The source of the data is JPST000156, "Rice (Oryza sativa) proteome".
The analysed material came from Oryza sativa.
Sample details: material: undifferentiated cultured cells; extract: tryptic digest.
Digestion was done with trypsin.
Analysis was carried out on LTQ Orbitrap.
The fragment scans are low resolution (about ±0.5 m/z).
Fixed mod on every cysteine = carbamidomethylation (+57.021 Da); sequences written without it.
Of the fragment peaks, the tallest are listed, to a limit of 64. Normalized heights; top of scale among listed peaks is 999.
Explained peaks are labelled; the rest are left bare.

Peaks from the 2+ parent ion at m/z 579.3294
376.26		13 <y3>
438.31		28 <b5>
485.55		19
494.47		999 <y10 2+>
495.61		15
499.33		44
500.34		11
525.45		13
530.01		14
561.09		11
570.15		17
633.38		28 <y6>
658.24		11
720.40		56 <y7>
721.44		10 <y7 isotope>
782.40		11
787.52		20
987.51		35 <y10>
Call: VAPGISGSLTQK
Certainty: 0.90
Mods: none
Explained intensity: 86%
Bonds covered: 4 of 11
Order not shown by the fragments: V1-A2, P3-I5, G7-L9, T10-K12